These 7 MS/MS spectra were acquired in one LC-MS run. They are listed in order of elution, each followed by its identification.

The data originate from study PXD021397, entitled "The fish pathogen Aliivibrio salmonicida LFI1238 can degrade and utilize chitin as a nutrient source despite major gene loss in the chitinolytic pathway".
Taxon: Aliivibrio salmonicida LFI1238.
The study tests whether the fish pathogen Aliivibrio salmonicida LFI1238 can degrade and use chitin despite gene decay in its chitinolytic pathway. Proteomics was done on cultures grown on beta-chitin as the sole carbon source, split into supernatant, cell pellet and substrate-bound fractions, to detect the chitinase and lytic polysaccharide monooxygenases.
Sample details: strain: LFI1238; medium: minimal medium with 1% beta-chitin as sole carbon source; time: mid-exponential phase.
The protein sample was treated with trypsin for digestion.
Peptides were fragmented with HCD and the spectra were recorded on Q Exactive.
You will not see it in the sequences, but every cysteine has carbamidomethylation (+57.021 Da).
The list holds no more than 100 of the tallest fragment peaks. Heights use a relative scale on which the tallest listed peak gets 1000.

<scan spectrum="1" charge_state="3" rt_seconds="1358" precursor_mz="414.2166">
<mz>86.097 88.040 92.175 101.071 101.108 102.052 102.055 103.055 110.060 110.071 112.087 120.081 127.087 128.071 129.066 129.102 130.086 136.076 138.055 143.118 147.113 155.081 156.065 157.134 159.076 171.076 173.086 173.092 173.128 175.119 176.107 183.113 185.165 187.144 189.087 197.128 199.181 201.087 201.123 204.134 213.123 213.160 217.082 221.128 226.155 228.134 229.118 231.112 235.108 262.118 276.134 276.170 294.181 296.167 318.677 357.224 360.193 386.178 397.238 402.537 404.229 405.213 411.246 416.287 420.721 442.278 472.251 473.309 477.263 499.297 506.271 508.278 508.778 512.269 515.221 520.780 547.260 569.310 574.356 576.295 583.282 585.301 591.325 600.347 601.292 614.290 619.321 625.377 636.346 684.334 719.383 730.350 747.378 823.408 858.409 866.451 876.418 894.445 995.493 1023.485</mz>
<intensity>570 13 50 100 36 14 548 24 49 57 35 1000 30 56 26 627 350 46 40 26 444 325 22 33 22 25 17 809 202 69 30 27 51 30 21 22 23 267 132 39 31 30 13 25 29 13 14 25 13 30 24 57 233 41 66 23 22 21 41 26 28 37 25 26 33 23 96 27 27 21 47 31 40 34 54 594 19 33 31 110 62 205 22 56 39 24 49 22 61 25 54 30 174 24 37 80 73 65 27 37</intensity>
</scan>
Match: AESIRDFQFK
Estimated confidence: firm, 99%
PTMs: none
Elemental formula: C56H85N15O17
Taxon: Aliivibrio salmonicida
Fragment ions:
m/z 86.097: imm. L/I
m/z 88.040: imm. D
m/z 101.071: imm. Q
m/z 101.108: imm. K
m/z 102.055: imm. E
m/z 112.087: imm. R-NH3
m/z 120.081: imm. F
m/z 129.102: y1-H2O+
m/z 130.086: y1-NH3+
m/z 147.113: y1+
m/z 173.092: a2+
m/z 173.128: internal SI-CO
m/z 183.113: internal SI-H2O
m/z 189.087: internal ES-CO
m/z 201.087: b2+
m/z 201.123: internal SI
m/z 217.082: internal ES
m/z 276.134: internal FQ
m/z 276.170: y2-H2O+
m/z 294.181: y2+
m/z 357.224: internal SIR
m/z 404.229: y3-H2O+
m/z 405.213: y3-NH3+
m/z 420.721: y6++
m/z 472.251: internal SIRD
m/z 477.263: y7++
m/z 512.269: y8-NH3++
m/z 520.780: y8++
m/z 547.260: internal RDFQ
m/z 569.310: y4+
m/z 576.295: y9-H2O++
m/z 585.301: y9++
m/z 684.334: y5+
m/z 823.408: y6-NH3+
Probable second peptide in the scan: RNDEVIVLVGK, charge 3, m/z 414.58; its peaks: y2+ 204.134, b3+ 386.178, y4+ 416.287, b4+ 515.221, b5+ 614.290

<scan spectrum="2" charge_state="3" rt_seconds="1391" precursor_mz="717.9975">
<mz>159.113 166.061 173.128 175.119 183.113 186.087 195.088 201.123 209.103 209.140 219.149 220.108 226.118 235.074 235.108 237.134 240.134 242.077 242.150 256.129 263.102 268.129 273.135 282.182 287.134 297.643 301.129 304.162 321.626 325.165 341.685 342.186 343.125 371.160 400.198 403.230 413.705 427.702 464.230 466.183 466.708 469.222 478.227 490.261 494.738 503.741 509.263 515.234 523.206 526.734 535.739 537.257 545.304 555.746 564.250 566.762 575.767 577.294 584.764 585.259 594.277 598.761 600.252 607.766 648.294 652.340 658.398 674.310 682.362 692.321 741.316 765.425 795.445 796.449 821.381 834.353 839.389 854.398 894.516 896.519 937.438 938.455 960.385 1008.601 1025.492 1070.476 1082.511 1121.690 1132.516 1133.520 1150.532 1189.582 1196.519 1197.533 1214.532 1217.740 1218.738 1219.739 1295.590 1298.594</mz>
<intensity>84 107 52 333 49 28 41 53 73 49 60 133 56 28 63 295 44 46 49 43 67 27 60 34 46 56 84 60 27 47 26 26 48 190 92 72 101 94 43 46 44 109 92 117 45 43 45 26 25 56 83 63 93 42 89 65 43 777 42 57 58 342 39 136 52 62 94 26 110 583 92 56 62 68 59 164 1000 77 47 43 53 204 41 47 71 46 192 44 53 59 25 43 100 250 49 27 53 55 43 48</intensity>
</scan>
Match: VHYHGM[Oxidation]LTDGSVFDSSVER
Estimated confidence: firm, 99%
PTMs: oxidation on M6
Elemental formula: C92H138N26O32S
Taxon: Aliivibrio salmonicida
Fragment ions:
m/z 175.119: y1+
m/z 195.088: internal HG
m/z 209.140: a2+
m/z 237.134: b2+
m/z 263.102: internal FD
m/z 273.135: internal HY-CO
m/z 287.134: y2-NH3+
m/z 297.643: b5++
m/z 301.129: internal HY
m/z 304.162: y2+
m/z 371.160: b6++
m/z 400.198: b3+
m/z 403.230: y3+
m/z 427.702: b7++
m/z 469.222: b8-H2O++
m/z 478.227: b8++
m/z 490.261: y4+
m/z 509.263: a4+
m/z 526.734: b9-H2O++
m/z 535.739: b9++
m/z 537.257: b4+
m/z 564.250: b10++
m/z 577.294: y5+
m/z 594.277: b5+
m/z 598.761: b11-H2O++
m/z 607.766: b11++
m/z 648.294: b12-H2O++
m/z 674.310: y6-H2O+
m/z 692.321: y6+
m/z 741.316: b6+
m/z 821.381: y7-H2O+
m/z 839.389: y7+
m/z 854.398: b7+
m/z 937.438: b8-H2O+
m/z 938.455: y8+
m/z 1025.492: y9+
m/z 1070.476: b9+
m/z 1082.511: y10+
m/z 1150.532: b11-CH4SO+
m/z 1196.519: b11-H2O+
m/z 1197.533: y11+
m/z 1214.532: b11+
m/z 1295.590: b12-H2O+
m/z 1298.594: y12+
Probable second peptide in the scan: YAHAGGYNPPLIVIHGNQVK, charge 3, m/z 716.72; its peaks: b2+ 235.108, y5+ 545.304, y6+ 682.362, y7+ 795.445, b8+ 834.353, y8+ 894.516, y11+ 1217.740

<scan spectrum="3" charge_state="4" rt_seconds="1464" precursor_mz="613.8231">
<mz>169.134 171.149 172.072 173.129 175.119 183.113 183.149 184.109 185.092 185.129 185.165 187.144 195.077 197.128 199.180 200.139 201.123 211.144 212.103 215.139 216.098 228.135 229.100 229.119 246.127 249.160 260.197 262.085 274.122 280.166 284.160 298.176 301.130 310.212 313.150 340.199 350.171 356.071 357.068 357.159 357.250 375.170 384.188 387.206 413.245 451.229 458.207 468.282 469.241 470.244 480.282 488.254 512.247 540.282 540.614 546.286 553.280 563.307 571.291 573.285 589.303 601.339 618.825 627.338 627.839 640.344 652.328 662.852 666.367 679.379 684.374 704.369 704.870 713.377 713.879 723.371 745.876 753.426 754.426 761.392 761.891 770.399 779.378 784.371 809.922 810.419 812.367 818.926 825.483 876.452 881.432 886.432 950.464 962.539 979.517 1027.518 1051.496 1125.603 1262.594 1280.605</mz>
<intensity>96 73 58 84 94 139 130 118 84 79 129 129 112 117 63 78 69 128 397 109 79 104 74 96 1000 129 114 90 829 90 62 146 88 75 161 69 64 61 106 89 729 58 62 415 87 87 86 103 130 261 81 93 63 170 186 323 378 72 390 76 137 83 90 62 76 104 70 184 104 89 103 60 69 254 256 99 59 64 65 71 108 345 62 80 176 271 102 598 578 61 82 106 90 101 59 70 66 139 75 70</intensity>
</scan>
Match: CILTTINPNTAQYHPNKEPLK
Estimated confidence: firm, 99%
PTMs: only the fixed ones
Elemental formula: C108H174N30O33S
Taxon: Aliivibrio salmonicida
Fragment ions:
m/z 183.149: internal PL-CO
m/z 184.109: internal NP-CO
m/z 187.144: internal LT-CO
m/z 197.128: internal LT-H2O
m/z 200.139: internal IN-CO
m/z 211.144: internal PL
m/z 212.103: internal NP
m/z 215.139: internal LT
m/z 216.098: internal NT
m/z 228.135: internal IN
m/z 246.127: a2+
m/z 260.197: y2+
m/z 274.122: b2+
m/z 301.130: internal YH
m/z 313.150: internal PNT
m/z 340.199: internal PNK
m/z 357.250: y3+
m/z 384.188: internal PNTA
m/z 387.206: b3+
m/z 413.245: y7++
m/z 468.282: y4-H2O+
m/z 469.241: internal PNKE
m/z 470.244: b4-H2O+
m/z 488.254: b4+
m/z 512.247: internal PNTAQ
m/z 546.286: y14+++
m/z 563.307: y9++
m/z 571.291: b5-H2O+
m/z 589.303: b5+
m/z 618.825: y10-NH3++
m/z 627.338: y10++
m/z 627.839: y10++ 13C
m/z 662.852: y11++
m/z 679.379: internal PNKEPL
m/z 684.374: b6-H2O+
m/z 704.369: y12-H2O++
m/z 704.870: y12-NH3++
m/z 713.377: y12++
m/z 713.879: y12++ 13C
m/z 761.392: y13-H2O++
m/z 761.891: y13-NH3++
m/z 770.399: y13++
m/z 809.922: y14-H2O++
m/z 810.419: y14-NH3++
m/z 818.926: y14++
m/z 825.483: y7+
m/z 962.539: y8+
m/z 1027.518: b9+
m/z 1125.603: y9+

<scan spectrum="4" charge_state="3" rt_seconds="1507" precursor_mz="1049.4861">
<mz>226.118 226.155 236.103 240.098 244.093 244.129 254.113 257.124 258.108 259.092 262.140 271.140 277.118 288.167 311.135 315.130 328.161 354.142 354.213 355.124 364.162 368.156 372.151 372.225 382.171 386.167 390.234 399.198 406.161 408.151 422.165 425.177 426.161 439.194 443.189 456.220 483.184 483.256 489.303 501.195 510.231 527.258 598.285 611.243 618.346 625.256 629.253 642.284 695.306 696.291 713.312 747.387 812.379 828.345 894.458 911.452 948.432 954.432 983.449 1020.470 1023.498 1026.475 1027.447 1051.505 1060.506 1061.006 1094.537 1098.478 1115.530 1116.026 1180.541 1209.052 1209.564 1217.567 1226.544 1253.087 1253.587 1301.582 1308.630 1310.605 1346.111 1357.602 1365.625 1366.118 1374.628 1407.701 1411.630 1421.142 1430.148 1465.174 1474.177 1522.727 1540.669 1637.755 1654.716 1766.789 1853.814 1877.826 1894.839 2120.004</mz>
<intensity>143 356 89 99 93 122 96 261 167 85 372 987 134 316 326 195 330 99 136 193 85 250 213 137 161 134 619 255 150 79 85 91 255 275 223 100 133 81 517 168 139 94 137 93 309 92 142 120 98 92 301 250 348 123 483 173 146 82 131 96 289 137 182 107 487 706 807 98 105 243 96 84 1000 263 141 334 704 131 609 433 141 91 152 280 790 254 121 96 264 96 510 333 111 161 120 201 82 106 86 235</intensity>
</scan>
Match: AQAQGADAGEQPKQEDDVVDAEFEEVKDK
Estimated confidence: firm, 99%
PTMs: none
Elemental formula: C131H204N36O54
Taxon: Aliivibrio salmonicida
Fragment ions:
m/z 226.118: internal QP
m/z 226.155: internal PK
m/z 240.098: internal EQ-H2O
m/z 244.093: internal GAD
m/z 244.129: y2-H2O+
m/z 254.113: b3-NH3+
m/z 257.124: internal AQG
m/z 258.108: internal EQ
m/z 259.092: internal EE
m/z 262.140: y2+
m/z 271.140: b3+
m/z 277.118: internal EF
m/z 315.130: internal GEQ
m/z 328.161: internal QAQ
m/z 354.213: internal QPK
m/z 372.151: internal QGAD
m/z 372.225: y3-H2O+
m/z 382.171: b4-NH3+
m/z 386.167: internal AGEQ
m/z 390.234: y3+
m/z 399.198: b4+
m/z 406.161: internal EFE
m/z 439.194: b5-NH3+
m/z 456.220: b5+
m/z 483.256: internal EQPK
m/z 489.303: y4+
m/z 510.231: b6-NH3+
m/z 527.258: b6+
m/z 598.285: internal PKQED
m/z 618.346: y5+
m/z 625.256: b7-NH3+
m/z 642.284: b7+
m/z 695.306: b8-H2O+
m/z 696.291: b8-NH3+
m/z 713.312: internal PKQEDD
m/z 747.387: y6+
m/z 894.458: y7+
m/z 1023.498: y8+
m/z 1027.447: b11+
m/z 1051.505: y18-H2O++
m/z 1060.506: y18++
m/z 1061.006: y18++ 13C
m/z 1094.537: y9+
m/z 1115.530: y19-H2O++
m/z 1116.026: y19-NH3++
m/z 1180.541: y20-NH3++
m/z 1209.052: y21-NH3++
m/z 1209.564: y10+
m/z 1217.567: y21++
m/z 1253.087: y22++
m/z 1253.587: y22++ 13C
m/z 1301.582: y23-H2O++
m/z 1308.630: y11+
m/z 1310.605: y23++
m/z 1346.111: y24++
m/z 1365.625: y25-H2O++
m/z 1366.118: y25-NH3++
m/z 1374.628: y25++
m/z 1407.701: y12+
m/z 1430.148: y26-NH3++
m/z 1465.174: y27-H2O++
m/z 1474.177: y27++
m/z 1522.727: y13+
m/z 1637.755: y14+
m/z 1766.789: y15+
m/z 1877.826: y16-NH3+
m/z 1894.839: y16+
m/z 2120.004: y18+

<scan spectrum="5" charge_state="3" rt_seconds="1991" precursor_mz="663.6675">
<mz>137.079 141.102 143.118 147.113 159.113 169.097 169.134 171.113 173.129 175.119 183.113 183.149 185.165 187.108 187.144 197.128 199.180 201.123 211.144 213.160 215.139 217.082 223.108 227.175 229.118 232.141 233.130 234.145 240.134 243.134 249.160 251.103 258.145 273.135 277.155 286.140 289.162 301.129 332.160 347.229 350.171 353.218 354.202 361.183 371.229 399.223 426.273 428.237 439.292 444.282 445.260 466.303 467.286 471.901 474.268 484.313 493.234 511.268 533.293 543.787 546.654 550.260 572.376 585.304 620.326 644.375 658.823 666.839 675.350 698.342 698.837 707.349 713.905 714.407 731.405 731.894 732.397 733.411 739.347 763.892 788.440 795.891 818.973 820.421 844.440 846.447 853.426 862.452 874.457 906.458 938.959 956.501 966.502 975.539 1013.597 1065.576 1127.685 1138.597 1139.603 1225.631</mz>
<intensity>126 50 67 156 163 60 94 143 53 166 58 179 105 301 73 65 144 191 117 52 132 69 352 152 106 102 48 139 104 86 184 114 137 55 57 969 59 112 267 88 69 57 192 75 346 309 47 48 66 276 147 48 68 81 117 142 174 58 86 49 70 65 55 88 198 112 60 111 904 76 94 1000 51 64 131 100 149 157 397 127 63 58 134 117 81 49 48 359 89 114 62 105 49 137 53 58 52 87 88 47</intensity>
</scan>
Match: LGDLLPM[Oxidation]M[Oxidation]GLNIEDRNR
Estimated confidence: firm, 99%
PTMs: oxidation on M7 and oxidation on M8
Elemental formula: C82H141N25O28S2
Taxon: Aliivibrio salmonicida
Fragment ions:
m/z 143.118: a2+
m/z 171.113: b2+
m/z 175.119: y1+
m/z 258.145: a3+
m/z 286.140: b3+
m/z 289.162: y2+
m/z 371.229: a4+
m/z 399.223: b4+
m/z 428.237: y3-NH3+
m/z 445.260: y3+
m/z 543.787: y9++
m/z 707.349: y12-CH4SO++
m/z 739.347: y12++
m/z 763.892: y13-CH4SO++
m/z 795.891: y13++
Probable second peptide in the scan: SYPDHSIISEESGLIEGR, charge 3, m/z 663.66; its peaks: y2+ 232.141, b2+ 251.103, y3+ 361.183, y4+ 474.268, y6+ 644.375, y7+ 731.405

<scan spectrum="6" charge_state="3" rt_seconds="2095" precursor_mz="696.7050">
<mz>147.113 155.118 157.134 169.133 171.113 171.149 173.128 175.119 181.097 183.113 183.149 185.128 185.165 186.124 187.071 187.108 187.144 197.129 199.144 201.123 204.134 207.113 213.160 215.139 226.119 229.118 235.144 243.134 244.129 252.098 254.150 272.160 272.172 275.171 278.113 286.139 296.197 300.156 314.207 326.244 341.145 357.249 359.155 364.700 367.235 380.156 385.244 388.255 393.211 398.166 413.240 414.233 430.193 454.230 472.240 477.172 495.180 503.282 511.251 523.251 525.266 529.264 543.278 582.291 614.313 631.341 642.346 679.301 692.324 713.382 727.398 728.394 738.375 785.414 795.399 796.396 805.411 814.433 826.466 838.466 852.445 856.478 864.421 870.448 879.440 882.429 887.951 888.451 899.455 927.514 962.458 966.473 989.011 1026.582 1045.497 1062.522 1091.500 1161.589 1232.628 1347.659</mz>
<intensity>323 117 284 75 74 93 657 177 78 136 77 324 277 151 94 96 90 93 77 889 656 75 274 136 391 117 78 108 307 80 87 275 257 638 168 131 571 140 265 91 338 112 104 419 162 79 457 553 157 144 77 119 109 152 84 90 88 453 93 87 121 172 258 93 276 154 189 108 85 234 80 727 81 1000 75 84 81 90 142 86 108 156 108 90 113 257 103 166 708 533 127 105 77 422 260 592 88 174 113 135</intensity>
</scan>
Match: LSIAIDKDAVYNGPQDLAGK
Estimated confidence: firm, 99%
PTMs: none
Elemental formula: C92H150N24O31
Taxon: Aliivibrio salmonicida
Fragment ions:
m/z 147.113: y1+
m/z 157.134: internal IA-CO
m/z 171.113: internal AV
m/z 173.128: a2+
m/z 183.113: b2-H2O+
m/z 185.128: internal IA
m/z 186.124: y2-H2O+
m/z 187.071: internal DA
m/z 187.108: y2-NH3+
m/z 201.123: b2+
m/z 204.134: y2+
m/z 226.119: internal PQ
m/z 229.118: internal ID
m/z 244.129: internal DK
m/z 254.150: internal SIA-H2O
m/z 272.160: internal SIA
m/z 275.171: y3+
m/z 278.113: internal YN
m/z 286.139: internal DAV
m/z 296.197: b3-H2O+
m/z 300.156: internal AID
m/z 314.207: b3+
m/z 341.145: internal PQD
m/z 357.249: a4+
m/z 359.155: internal DKD
m/z 364.700: y7++
m/z 367.235: b4-H2O+
m/z 385.244: b4+
m/z 388.255: y4+
m/z 393.211: y8++
m/z 398.166: internal GPQD
m/z 413.240: internal IAID
m/z 414.233: internal KDAV
m/z 430.193: internal DKDA
m/z 454.230: internal PQDL
m/z 472.240: internal IDKD
m/z 503.282: y5+
m/z 523.251: y10-NH3++
m/z 525.266: internal PQDLA
m/z 582.291: internal PQDLAG
m/z 614.313: y6-NH3+
m/z 631.341: y6+
m/z 728.394: y7+
m/z 738.375: y14++
m/z 785.414: y8+
m/z 838.466: b8-H2O+
m/z 856.478: b8+
m/z 879.440: y17-NH3++
m/z 882.429: y9-NH3+
m/z 887.951: y17++
m/z 888.451: y17++ 13C
m/z 899.455: y9+
m/z 927.514: b9+
m/z 1026.582: b10+
m/z 1045.497: y10-NH3+
m/z 1062.522: y10+
m/z 1161.589: y11+
m/z 1232.628: y12+
m/z 1347.659: y13+

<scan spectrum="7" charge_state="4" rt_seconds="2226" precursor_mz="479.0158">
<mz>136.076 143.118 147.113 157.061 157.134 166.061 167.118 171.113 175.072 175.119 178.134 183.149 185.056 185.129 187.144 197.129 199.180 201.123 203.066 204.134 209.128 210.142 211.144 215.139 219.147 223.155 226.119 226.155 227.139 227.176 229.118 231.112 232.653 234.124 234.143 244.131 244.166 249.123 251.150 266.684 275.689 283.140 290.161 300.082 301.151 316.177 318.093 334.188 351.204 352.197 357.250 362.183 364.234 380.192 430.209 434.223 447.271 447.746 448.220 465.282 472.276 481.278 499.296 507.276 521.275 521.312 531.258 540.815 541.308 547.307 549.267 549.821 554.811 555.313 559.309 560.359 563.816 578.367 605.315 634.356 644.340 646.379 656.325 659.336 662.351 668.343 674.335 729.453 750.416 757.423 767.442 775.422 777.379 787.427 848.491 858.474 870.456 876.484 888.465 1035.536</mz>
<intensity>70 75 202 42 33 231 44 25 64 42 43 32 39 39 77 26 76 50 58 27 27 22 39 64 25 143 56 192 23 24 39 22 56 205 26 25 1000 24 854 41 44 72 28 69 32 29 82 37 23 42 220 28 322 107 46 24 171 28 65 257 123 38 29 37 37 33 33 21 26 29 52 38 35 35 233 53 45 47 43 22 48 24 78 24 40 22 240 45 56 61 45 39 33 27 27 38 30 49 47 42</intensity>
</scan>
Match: IHLTIGDKFTLDSDLPK
Estimated confidence: firm, 99%
PTMs: none
Elemental formula: C87H141N21O27
Taxon: Aliivibrio salmonicida
Fragment ions:
m/z 143.118: internal IG-CO
m/z 147.113: y1+
m/z 171.113: internal IG
m/z 175.072: internal DS-CO
m/z 183.149: internal LP-CO
m/z 185.056: internal DS-H2O
m/z 187.144: internal LT-CO
m/z 197.129: internal LT-H2O
m/z 201.123: internal LD-CO
m/z 203.066: internal DS
m/z 211.144: internal LP
m/z 215.139: internal LT
m/z 223.155: a2+
m/z 226.155: y2-H2O+
m/z 227.139: y2-NH3+
m/z 229.118: internal LD
m/z 231.112: internal FT-H2O
m/z 244.131: internal DK
m/z 244.166: y2+
m/z 249.123: internal FT
m/z 251.150: b2+
m/z 300.082: internal DSD-H2O
m/z 301.151: internal GDK
m/z 318.093: internal DSD
m/z 334.188: internal HLT-H2O
m/z 352.197: internal HLT
m/z 357.250: y3+
m/z 364.234: b3+
m/z 447.271: b4-H2O+
m/z 448.220: internal GDKF
m/z 465.282: b4+
m/z 472.276: y4+
m/z 554.811: b10-H2O++
m/z 555.313: b10-H2O++ 13C
m/z 559.309: y5+
m/z 560.359: b5-H2O+
m/z 563.816: b10++
m/z 578.367: b5+
m/z 656.325: y6-H2O+
m/z 659.336: y12-H2O++
m/z 668.343: y12++
m/z 674.335: y6+
m/z 750.416: b7+
m/z 787.427: y7+
m/z 870.456: y8-H2O+
m/z 888.465: y8+
m/z 1035.536: y9+